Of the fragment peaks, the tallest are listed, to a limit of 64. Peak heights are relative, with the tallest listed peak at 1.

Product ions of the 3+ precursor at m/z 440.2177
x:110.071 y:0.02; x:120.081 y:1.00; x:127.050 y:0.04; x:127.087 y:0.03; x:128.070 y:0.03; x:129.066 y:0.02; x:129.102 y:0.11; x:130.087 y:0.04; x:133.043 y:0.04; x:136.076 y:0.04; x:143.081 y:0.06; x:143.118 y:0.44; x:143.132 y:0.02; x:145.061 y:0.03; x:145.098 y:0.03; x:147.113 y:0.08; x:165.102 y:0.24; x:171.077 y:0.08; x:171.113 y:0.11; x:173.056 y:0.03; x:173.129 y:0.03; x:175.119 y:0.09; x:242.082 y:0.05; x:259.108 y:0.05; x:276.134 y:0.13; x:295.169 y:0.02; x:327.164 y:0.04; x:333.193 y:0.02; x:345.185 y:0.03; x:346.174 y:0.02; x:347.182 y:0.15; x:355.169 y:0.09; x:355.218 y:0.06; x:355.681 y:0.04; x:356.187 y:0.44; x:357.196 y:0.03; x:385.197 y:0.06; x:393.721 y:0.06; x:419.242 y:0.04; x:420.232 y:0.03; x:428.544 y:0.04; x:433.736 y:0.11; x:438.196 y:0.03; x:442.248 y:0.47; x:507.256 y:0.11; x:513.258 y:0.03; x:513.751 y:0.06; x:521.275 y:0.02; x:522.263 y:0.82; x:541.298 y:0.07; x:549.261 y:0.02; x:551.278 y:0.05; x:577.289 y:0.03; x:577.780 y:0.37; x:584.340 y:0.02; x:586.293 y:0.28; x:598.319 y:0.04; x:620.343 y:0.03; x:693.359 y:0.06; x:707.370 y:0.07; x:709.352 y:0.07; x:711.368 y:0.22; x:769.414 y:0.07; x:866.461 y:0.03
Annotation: 175.119: y1+ | 419.242: y3+ | 393.721: y6++ | 442.248: y7++ | 295.169: y7+++ | 522.263: y8++ | 586.293: y9++ | 276.134: b2+ | 769.414: y6-NH3+ | 866.461: y7-NH3+ | 433.736: y7-NH3++ | 513.751: y8-NH3++ | 577.780: y9-NH3++ | 259.108: b2-NH3+ | 120.081: immonium F | 133.043: immonium C(cam)
Best candidate: FQC(cam)PPNRPFR
Estimated confidence: fairly high
Calculated mass: 1317.6401 Da
Error: -6.7 ppm
Matched intensity: 51%
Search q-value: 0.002
Source protein: Prolow-density lipoprotein receptor-related protein 1 (Lrp1, G3V928)
Residues: 3694-3703
Order not fixed by the main ion series: P5-R7, P8-F9

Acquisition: Taxonomy: Rattus norvegicus. Cleavage enzyme: trypsin. Instrument and fragmentation method: Orbitrap Fusion, HCD.